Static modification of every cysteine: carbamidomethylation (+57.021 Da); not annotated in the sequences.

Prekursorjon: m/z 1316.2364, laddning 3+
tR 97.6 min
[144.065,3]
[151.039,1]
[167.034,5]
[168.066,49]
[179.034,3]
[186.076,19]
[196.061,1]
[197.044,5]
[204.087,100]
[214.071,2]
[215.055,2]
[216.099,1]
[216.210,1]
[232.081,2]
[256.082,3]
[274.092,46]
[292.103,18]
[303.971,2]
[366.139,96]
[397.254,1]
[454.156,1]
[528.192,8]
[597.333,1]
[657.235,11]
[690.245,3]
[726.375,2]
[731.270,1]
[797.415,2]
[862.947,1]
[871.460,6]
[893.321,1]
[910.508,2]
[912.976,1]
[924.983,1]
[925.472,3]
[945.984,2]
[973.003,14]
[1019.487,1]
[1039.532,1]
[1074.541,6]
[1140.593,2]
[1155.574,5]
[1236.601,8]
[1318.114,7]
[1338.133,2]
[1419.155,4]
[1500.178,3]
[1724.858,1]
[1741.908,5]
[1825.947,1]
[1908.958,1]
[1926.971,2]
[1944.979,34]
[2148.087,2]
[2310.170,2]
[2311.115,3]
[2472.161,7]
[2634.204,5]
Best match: GLGFN[Glycan:HexNAc4Hex5NeuAc2]LTELAEAEIHK
Confidence in the match: strong
Modified residues: an N-glycan of composition HexNAc4Hex5NeuAc2 on N5; Calculated monoisotopic mass: 3945.6771 Da; Precursor error: +2.6 ppm; Matched intensity: 86%; From protein: Alpha-1-antiproteinase (SERPINA1, P34955); Position in protein: 101-116; Taxon: Bos taurus; Precursor neutral mass: 3945.687 Da; Residues whose order the peaks leave open: G1-L6, A12-E13, I14-K16
Interpreted peaks:
204.087 HexNAc oxonium
366.139 HexHexNAc oxonium
168.066 HexNAc-2H2O oxonium
274.092 NeuAc-H2O oxonium
1944.979 Y1
186.076 HexNAc-H2O oxonium
292.103 NeuAc oxonium
973.003 Y1²⁺
657.235 HexHexNAcNeuAc oxonium
1236.601 Y4²⁺
528.192 Hex2HexNAc oxonium
2472.161 Y4
1074.541 Y2²⁺
871.460 Y0²⁺
1155.574 Y3²⁺
1741.908 Y0
2634.204 Y5
144.065 HexNAc fragment oxonium
2148.087 Y2
797.415 y7
1140.593 y10
910.508 y8
726.375 y6
1039.532 y9
597.333 y5
397.254 y3

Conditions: organism=Bos taurus. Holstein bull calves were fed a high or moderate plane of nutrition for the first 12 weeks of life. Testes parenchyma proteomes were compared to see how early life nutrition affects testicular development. Conditions of this sample: material: testes parenchyma. The proteins underwent trypsin digestion. Data were collected with HCD fragmentation on Q Exactive.